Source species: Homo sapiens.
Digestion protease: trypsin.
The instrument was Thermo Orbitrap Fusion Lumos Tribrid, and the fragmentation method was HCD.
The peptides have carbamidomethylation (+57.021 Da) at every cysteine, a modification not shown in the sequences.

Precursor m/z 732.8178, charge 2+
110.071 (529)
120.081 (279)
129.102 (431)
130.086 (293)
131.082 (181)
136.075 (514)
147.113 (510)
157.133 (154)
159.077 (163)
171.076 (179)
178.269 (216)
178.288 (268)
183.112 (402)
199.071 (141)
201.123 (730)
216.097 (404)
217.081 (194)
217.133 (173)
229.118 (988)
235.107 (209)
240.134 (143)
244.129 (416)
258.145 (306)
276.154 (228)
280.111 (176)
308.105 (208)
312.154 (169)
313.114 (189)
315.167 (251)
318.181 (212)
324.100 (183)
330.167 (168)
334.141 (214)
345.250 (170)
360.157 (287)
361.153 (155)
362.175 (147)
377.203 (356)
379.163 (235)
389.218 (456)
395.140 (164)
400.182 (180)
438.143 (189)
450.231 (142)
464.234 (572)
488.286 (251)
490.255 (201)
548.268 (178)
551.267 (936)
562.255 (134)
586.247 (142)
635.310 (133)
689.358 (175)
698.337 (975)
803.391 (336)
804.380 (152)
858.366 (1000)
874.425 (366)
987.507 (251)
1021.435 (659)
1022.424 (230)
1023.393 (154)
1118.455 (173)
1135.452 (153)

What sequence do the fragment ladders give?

The precursor is at m/z 732.8178, its charge is 2+, and its neutral mass is 1463.621 Da.

From a start of water plus a proton (19.018), the y ions read from the C-terminal end:
y1 147.113: +128.095 = K
y2 276.154: +129.041 = E
y3 377.203: +101.049 = T
y4 464.234: +87.031 = S
y5 551.267: +87.033 = S
y6 698.337: +147.070 = F
y7 858.366: +160.029 = C(+57.02)
y8 1021.435: +163.069 = Y
MH+ minus the last y ion: 443.19 = a stretch of undetermined residues

For the b series, read from the N-terminus and start from a proton (1.007):
b2 229.118: +228.111 = possibly D + L/I, or E + V, or M + P (order not shown)
b3 330.167: +101.049 = T

Joining the ladders at b 330.167 and y 1021.435: 114.03 = N

These steps get as far as <gap 228.111>TNYCFSSTEK, leaving the gaps open.

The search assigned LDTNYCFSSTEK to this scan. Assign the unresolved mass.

228.111 Da is LD, whose residues add up to 228.111.
Peptide mass: 1463.624 Da (calculated).

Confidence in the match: 0.99
Peak labels:
147.11 y1
276.15 y2
377.20 y3
464.23 y4
551.27 y5
698.34 y6
858.37 y7
1021.44 y8
229.12 b2
330.17 b3
129.10 y1-H2O
130.09 y1-NH3
258.15 y2-H2O
1118.46 y9-NH3
312.15 b3-H2O
201.12 a2
199.07 int(DT-H2O)
216.10 int(TN)
217.08 int(DT)
235.11 int(FS)
280.11 int(CF-CO)
308.11 int(CF)
324.10 int(YC)
361.15 int(TNY-H2O)
379.16 int(TNY)
395.14 int(CFS)
438.14 int(NYC)
120.08 F immonium
136.08 Y immonium